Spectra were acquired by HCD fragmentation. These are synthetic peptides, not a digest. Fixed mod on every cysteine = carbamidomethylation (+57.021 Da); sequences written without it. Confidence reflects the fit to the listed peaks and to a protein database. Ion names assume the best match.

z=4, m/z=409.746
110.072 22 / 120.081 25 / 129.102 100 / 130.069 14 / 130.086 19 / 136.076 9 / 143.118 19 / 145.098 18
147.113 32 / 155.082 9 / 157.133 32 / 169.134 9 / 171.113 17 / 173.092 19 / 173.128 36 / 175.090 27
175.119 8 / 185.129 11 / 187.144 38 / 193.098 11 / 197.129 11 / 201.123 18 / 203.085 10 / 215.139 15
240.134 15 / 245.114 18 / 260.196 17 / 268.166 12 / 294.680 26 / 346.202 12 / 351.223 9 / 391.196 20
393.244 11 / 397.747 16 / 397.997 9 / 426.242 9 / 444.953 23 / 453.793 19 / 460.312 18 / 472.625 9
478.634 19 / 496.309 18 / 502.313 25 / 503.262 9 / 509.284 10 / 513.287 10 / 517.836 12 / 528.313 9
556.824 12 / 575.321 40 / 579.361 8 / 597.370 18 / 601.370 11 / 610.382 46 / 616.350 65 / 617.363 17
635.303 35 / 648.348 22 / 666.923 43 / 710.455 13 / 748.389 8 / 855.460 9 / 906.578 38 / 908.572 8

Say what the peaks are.
129.102 y1-18; 610.382 y11(2+); 666.923 y12(2+); 906.578 y8; 147.113 y1; 175.090 a2; 502.313 y14(3+); 444.953 y12(3+); 110.072 imm H; 130.086 y1-17; 478.634 y13(3+); 453.793 y8(2+); 460.312 y4; 597.370 y5; 260.196 y2; 710.455 y6; 517.836 y9(2+); 601.370 y11-18(2+); 203.085 b2; 579.361 y5-18

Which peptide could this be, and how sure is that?
MATLGQKPVIHTVLK
Reliability: 99%